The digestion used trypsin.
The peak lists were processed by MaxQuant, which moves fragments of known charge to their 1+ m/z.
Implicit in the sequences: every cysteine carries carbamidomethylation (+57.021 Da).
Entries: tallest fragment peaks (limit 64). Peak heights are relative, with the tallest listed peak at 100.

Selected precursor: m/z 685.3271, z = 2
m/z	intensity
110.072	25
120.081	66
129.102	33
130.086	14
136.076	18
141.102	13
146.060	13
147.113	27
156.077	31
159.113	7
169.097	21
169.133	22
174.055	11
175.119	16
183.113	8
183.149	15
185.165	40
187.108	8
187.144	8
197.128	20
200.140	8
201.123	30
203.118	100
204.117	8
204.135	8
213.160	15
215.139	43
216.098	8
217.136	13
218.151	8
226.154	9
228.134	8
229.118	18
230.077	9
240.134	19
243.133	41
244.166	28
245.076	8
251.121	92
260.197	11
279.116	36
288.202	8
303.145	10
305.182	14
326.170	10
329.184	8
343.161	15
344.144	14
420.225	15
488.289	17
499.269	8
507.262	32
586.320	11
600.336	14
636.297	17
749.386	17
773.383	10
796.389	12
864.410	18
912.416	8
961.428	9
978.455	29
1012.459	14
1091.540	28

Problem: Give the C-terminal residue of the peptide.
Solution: It is lysine (K).

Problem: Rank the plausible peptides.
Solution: FMLNDLESCLK
Certainty: 99%
Alternatives: none in contention

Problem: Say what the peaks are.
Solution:
y1	147.113
y2	260.197
y3	420.225
y4	507.262
y5	636.297
y6	749.386
y7	864.410
y8	978.455
y9	1091.540
b2	279.116
y1-H2O	129.102
y1-NH3	130.086
y8-NH3	961.428
a2	251.121
internal LND	343.161
immonium F	120.081

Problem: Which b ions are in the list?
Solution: b2.

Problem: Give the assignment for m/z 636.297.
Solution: That's y5 at m/z 636.297, in other words the last 5 residues (ESCLK), charge 1+.

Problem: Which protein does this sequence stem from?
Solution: Coatomer subunit beta' (LOC118275640, A0A9R0EPI2, Spodoptera frugiperda), residues 749 to 759; number of other genes with the same peptide: 1.

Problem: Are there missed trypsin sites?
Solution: The peptide contains none.